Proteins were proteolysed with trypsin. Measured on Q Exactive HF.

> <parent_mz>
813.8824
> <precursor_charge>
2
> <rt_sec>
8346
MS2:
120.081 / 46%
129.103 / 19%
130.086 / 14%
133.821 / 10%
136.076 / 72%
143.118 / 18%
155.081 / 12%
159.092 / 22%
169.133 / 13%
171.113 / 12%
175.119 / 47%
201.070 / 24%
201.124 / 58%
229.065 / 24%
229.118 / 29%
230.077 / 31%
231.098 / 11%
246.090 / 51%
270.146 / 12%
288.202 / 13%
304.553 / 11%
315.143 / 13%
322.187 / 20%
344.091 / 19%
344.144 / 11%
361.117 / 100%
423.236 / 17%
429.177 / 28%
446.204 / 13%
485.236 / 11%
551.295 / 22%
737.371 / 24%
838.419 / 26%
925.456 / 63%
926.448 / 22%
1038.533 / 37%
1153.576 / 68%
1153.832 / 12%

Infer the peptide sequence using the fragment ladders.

The neutral mass of the precursor (m/z 813.8824, 2+) is 1625.750 Da.

y ions read from the C-terminal end; the starting point is water plus a proton (19.018):
y1 175.119: +156.101 = R
y2 322.187: +147.068 = F
y3 423.236: +101.049 = T
y4 551.295: +128.059 = Q
y5 737.371: +186.076 = W
y6 838.419: +101.048 = T
y7 925.456: +87.037 = S
y8 1038.533: +113.077 = L/I
y9 1153.576: +115.043 = D
The last y ion falls 473.18 short of MH+, which corresponds to a stretch that the mass alone does not identify

The b ladder begins at 1.007 (a proton) and is read from the N-terminus:
b2 246.090: +245.083 = a gap (could be M + N, in either order)
b3 361.117: +115.027 = D

Joining the ladders at b 361.117 and y 1153.576: 113.07 = L/I

Partial sequence: [245.083]DLDLSTWQTFR. Read L as L or I.

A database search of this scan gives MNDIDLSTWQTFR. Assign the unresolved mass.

MN weighs 245.083, for the gap of 245.083.
Total: 1625.751 Da calculated, 1625.750 Da from the precursor.

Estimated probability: 99%
Fragment matches: {"120.081": "immonium F", "159.092": "immonium W", "175.119": "y1", "201.124": "internal LS", "229.065": "b2-NH3", "229.118": "internal DI", "230.077": "internal ND", "246.090": "b2", "315.143": "internal WQ", "322.187": "y2", "344.091": "b3-NH3", "344.144": "internal DID", "361.117": "b3", "423.236": "y3", "551.295": "y4", "737.371": "y5", "838.419": "y6", "925.456": "y7", "1038.533": "y8", "1153.576": "y9"}